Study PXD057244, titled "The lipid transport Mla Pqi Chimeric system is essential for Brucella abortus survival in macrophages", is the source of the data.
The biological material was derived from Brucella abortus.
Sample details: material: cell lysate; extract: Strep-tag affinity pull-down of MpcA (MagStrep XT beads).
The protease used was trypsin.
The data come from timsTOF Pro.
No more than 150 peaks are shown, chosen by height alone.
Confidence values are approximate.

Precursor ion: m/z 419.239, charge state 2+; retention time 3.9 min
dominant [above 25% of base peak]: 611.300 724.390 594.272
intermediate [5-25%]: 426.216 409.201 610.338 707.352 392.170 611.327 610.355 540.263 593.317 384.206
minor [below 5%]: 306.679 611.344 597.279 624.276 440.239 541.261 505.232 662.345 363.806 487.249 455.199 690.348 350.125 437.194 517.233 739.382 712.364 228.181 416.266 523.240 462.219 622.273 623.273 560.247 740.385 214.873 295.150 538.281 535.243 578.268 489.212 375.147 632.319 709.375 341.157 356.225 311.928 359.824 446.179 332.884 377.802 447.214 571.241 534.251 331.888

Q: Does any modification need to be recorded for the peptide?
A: The answer is no.

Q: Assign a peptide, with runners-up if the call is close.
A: LLANNHR (very strong, 99%)

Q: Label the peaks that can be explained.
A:
ion	m/z
y3	426.22
y4	540.26
y5	611.30
y6	724.39
y2-17	295.15
y3-17	409.20
y4-17	523.24
y5-17	594.27
y6-17	707.35

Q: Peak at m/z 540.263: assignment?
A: m/z 540.263 is labelled y4, which refers to the last 4 residues (NNHR), charge 1+.

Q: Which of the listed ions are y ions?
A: y3, y4, y5 and y6.

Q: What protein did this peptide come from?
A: DUF1508 domain-containing protein (BruAb1_0978, Q57DF3), residues 17 to 23.